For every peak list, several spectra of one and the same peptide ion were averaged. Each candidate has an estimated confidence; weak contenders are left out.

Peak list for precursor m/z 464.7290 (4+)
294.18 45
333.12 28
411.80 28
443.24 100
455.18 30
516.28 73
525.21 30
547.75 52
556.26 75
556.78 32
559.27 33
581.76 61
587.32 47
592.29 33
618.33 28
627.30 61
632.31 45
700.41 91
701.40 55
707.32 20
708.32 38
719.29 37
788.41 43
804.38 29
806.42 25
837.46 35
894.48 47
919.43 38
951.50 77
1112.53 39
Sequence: VEITC[+57.0215]AAC[+57.0215]GGHLGHVFK, secure, 99%
Elemental formula: C80H126N24O23S2 | Monoisotopic mass: 1854.8869 Da
Labelled peaks: b4 at 443.24, y6 at 700.41, y9 at 951.50, y10(2+) at 556.26, y12(2+) at 627.30, y6 isotope at 701.40, y10-17(2+) at 547.75, y5 at 587.32, y8 at 894.48, y2 at 294.18, y7 at 837.46, int(TC[+57.0215]A) at 333.12, y13(2+) at 707.32

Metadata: The sample material stems from Zea mays. Fragmentation = CID.